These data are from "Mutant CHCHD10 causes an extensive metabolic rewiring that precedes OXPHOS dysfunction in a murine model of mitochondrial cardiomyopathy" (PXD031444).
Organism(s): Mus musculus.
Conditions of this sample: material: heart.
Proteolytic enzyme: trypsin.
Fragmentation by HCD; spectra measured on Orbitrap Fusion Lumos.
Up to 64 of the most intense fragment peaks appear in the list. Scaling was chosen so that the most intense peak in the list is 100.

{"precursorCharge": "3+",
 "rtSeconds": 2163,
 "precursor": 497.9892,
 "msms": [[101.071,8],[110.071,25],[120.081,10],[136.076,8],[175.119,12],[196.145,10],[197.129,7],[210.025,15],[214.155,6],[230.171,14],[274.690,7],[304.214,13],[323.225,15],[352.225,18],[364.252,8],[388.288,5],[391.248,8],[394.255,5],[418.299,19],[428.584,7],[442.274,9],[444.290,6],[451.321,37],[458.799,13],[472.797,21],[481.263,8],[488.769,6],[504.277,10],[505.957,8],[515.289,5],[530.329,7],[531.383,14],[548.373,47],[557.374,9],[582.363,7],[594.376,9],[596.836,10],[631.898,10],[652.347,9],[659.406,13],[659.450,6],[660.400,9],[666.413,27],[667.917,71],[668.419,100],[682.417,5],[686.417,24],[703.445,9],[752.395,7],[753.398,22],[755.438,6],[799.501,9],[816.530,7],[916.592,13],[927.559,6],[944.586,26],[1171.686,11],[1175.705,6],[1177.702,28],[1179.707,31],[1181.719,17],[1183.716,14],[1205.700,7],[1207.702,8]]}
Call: (+304.21)-RIEIQPK(+304.21) (confidence 0.90)
Modifications: a TMTpro tag on the N-terminus and a TMTpro tag on K7; Molecular formula: C55[13C]14H120N14[15N]4O17; Explained intensity: 27%; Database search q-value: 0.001; Source protein: Coatomer subunit beta' (Copb2, O55029); Position in protein: 460-466; Neutral mass: 1490.946 Da
Fragment matches: immonium Q 101.071, y2^2+ 274.690, b3^2+ 352.225, y1 451.321, b5^2+ 472.797, y2 548.373, b2-NH3 557.374, y3-NH3 659.406, b3-NH3 686.417, b3 703.445, b4-NH3 799.501, b4 816.530, a5 916.592, b5-NH3 927.559, b5 944.586